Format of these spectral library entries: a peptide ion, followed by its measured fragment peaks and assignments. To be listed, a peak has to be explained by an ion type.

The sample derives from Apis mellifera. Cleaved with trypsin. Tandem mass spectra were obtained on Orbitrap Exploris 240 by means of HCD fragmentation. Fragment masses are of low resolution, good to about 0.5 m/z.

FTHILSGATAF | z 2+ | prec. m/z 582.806
110.2 264 Imm-H
166.1 999 y1
237.2 312 y2
358.2 175 a3
386.2 580 b3
387.2 169 b3 isotope
471.3 158 a4
499.3 444 b4
612.4 184 b5
910.6 157 b9-H2O
Posterior probability: 99%

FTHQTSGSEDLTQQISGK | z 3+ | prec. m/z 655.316
147.2 230 y1
186.3 160 y2-H2O
187.2 191 y2-NH3
204.2 399 y2
291.2 999 y3
358.2 210 a3
368.2 172 b3-H2O
386.2 259 b3
404.3 473 y4
405.3 136 y4 isotope
496.3 185 b4-H2O
514.3 451 b4
532.4 320 y5
615.3 210 b5
643.4 426 y6-NH3
644.5 167 y6-NH3 isotope
660.5 303 y6
761.5 679 y7
762.5 308 y7 isotope
828.5 177 b8-H2O or b15-H2O^2+
989.6 158 y9
1090.6 399 b10
1091.6 208 b10 isotope
Posterior probability: 99%

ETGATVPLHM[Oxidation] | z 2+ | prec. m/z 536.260
110.2 352 Imm-H
203.2 178 a2
270.2 145 b3-H2O
285.2 101 y2-H2O
303.1 782 y2
341.2 115 b4-H2O
442.2 146 b5-H2O
495.3 188 y4-H2O
513.3 999 y4
514.3 259 y4 isotope
612.4 155 y5
713.4 88 y6
Posterior probability: 98%

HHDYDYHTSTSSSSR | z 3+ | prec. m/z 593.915
136.2 151 Imm-Y
175.2 278 y1
262.1 151 y2 or y5^2+
275.2 589 b2
356.1 346 y7^2+
536.2 236 b14^3+ or b4-NH3
624.3 228 y6
668.3 291 b5
711.4 720 y7
712.3 226 y7 isotope
812.5 999 y8
813.3 266 y8 isotope
831.4 445 b6
832.4 189 b6 isotope
Posterior probability: 99%

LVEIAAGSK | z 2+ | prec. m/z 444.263
129.2 527 y1-H2O
147.2 605 y1
185.2 999 a2
213.2 260 b2
234.2 224 y2
291.2 231 y3
362.2 222 y4
433.3 254 y5
546.4 129 y6
675.4 268 y7
Posterior probability: 99%